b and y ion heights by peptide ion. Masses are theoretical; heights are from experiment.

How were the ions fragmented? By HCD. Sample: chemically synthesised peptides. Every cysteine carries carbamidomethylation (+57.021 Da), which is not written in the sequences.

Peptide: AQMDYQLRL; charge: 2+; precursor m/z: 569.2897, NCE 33
132.102 1 y1
200.103 43 b2
288.203 6 y2
331.143 1 b3
346.708 1 y5(2+)
401.287 8 y3
446.170 1 b4
529.346 12 y4
692.409 35 y5
807.436 43 y6
938.476 100 y7
1066.535 1 y8

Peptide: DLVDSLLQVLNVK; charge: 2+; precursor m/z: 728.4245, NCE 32
147.113 15 y1
229.118 100 b2
246.181 5 y2
328.187 5 b3
360.224 17 y3
473.308 26 y4
572.377 21 y5
614.369 13 y11(2+)
700.435 32 y6
813.519 30 y7
926.603 18 y8
1013.635 13 y9
1128.662 90 y10
1227.731 10 y11

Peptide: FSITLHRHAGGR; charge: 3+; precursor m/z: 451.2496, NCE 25
175.119 1 y1
232.140 1 y2
235.108 17 b2
249.133 2 y5(2+)
289.162 2 y3
327.183 8 y6(2+)
348.192 1 b3
360.199 4 y4
395.713 24 y7(2+)
428.245 2 b7(2+)
449.239 3 b4
452.255 27 y8(2+)
496.775 2 b8(2+)
497.258 4 y5
502.778 94 y9(2+)
532.293 2 b9(2+)
559.320 86 y10(2+)
562.324 1 b5
589.315 1 b11(2+)
602.837 100 y11(2+)
699.382 1 b6
855.484 1 b7

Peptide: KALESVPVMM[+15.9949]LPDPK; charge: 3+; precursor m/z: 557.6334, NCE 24
147.113 8 y1
244.166 96 y2
313.223 1 b3
314.687 1 b6(2+)
358.686 3 y6(2+)
359.193 5 y3
363.213 32 b7(2+)
424.206 13 y7(2+)
442.266 3 b4
456.245 32 y4
478.268 7 b9(2+)
522.267 97 y9(2+)
529.298 27 b5
551.785 26 b10(2+)
569.329 18 y5
571.801 1 y10(2+)
608.327 3 b11(2+)
628.366 100 b6
714.367 3 b13(2+)
716.365 30 y6
725.419 3 b7
736.380 2 y13(2+)
824.488 39 b8
847.405 40 y7
946.474 8 y8
955.528 10 b9
1043.526 17 y9
1102.563 5 b10
1215.648 2 b11

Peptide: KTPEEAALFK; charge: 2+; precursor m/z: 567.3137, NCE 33
147.113 11 y1
230.150 16 b2
294.181 13 y2
407.265 8 y3
452.742 53 y8(2+)
478.302 7 y4
494.261 2 b9(2+)
503.266 5 y9(2+)
549.340 9 y5
656.325 1 b6
678.382 15 y6
727.362 4 b7
807.425 13 y7
840.446 5 b8
904.477 100 y8
987.515 5 b9
1005.525 15 y9